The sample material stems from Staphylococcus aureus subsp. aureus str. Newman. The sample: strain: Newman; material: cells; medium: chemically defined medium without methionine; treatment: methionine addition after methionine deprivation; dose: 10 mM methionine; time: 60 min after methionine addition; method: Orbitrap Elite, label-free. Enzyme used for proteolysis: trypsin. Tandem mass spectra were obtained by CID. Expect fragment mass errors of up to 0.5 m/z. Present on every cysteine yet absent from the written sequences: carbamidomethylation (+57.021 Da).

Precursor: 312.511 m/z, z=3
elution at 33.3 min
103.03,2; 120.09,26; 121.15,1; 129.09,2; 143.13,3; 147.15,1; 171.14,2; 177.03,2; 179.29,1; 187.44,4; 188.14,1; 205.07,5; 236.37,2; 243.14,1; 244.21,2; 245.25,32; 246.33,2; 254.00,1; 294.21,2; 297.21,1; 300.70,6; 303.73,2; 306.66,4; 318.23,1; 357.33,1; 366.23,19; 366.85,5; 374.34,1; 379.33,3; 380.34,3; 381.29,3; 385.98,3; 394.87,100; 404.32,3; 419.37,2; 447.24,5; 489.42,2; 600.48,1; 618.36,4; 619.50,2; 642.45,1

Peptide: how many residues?
The peptide is 8 residues long.

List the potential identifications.
FGLEDKVK
Est. probability: 99%
Other possibilities: none

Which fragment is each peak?
394.87 y7++ | 245.25 y4++ | 120.09 immonium F | 366.23 y6++ | 300.70 y5-H2O++ | 205.07 b2 | 447.24 b4 | 618.36 y5 | 177.03 a2 | 489.42 y4 | 619.50 y5 isotope

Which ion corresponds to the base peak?
At m/z 394.87: y7++, corresponding to the last 7 residues (GLEDKVK), charge 2+.